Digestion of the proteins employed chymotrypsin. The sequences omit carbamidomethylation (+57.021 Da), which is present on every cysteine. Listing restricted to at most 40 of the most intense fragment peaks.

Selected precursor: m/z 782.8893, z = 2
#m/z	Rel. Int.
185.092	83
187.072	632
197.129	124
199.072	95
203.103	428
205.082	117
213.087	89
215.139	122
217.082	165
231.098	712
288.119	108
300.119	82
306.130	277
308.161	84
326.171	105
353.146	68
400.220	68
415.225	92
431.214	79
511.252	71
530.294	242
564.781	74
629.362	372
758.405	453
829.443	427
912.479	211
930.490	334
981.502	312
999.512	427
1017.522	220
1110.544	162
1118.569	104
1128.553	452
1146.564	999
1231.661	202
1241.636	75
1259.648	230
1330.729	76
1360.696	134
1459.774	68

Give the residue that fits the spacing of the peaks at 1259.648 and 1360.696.
Gap of 101.048 observed, consistent with residue mass 101.048 for threonine (T).

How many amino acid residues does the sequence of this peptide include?
Peptide length = 16 residues.

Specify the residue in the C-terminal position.
Residue: glycine (G).

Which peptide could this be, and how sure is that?
- KTTAGAVEATSEITEG | almost certain

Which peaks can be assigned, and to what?
y2+ 205.082
y3+ 306.130
b6+ 530.294
b7+ 629.362
b8+ 758.405
b9+ 829.443
b9++ 415.225
b10+ 930.490
b11+ 1017.522
b12+ 1146.564
b13+ 1259.648
b14+ 1360.696
y2-H2O+ 187.072
y3-H2O+ 288.119
b10-H2O+ 912.479
b11-H2O+ 999.512
b12-H2O+ 1128.553
b12-H2O++ 564.781
b13-H2O+ 1241.636
a12+ 1118.569
a13+ 1231.661
internal-TT-H2O 185.092
internal-IT-H2O 197.129
internal-SE-H2O 199.072
internal-TT 203.103
internal-TE-H2O 213.087
internal-IT 215.139
internal-SE 217.082
internal-TE 231.098
internal-TSEI 431.214

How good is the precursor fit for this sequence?
+0.8 ppm, based on a calculated m/z of 782.8887.

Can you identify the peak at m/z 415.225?
The peak at m/z 415.225 is b9++: the first 9 residues (KTTAGAVEA), charge 2+.

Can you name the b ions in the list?
b6, b7, b8, b9, b10, b11, b12, b13 and b14.

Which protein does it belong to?
Nop domain-containing protein (nol-58, O45012), residues 51 to 66.